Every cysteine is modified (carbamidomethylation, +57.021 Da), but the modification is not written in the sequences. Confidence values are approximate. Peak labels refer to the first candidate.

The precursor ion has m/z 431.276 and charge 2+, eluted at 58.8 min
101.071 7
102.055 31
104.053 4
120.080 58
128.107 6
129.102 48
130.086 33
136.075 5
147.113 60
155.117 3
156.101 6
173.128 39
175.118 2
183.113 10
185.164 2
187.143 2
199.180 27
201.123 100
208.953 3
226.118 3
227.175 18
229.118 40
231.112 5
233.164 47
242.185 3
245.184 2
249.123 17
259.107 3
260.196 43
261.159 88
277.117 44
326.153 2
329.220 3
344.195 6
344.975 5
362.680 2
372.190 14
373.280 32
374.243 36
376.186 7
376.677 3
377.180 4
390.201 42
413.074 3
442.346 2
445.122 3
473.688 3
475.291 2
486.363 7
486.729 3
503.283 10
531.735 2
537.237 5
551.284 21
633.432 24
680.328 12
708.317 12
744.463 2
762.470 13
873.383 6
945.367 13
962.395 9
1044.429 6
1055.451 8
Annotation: y1 at 147.113 | y2 at 260.196 | y3 at 373.280 | y4 at 486.363 | y5 at 633.432 | y6 at 762.470 | b2 at 229.118 | b3 at 376.186 | y1-H2O at 129.102 | y1-NH3 at 130.086 | y2-H2O at 242.185 | y6-H2O at 744.463 | a2 at 201.123 | int(EFI-H2O) at 372.190 | int(FIL) at 374.243 | int(EFI) at 390.201 | int(EFIL) at 503.283 | immonium E at 102.055 | immonium F at 120.080
Sequence: VEFILIK
Reliability: 99%
Matched intensity: 56%; Neutral mass: 860.537 Da

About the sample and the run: Sample conditions: material: cell pellet. Protein digestion was performed with trypsin. Spectra from Q Exactive.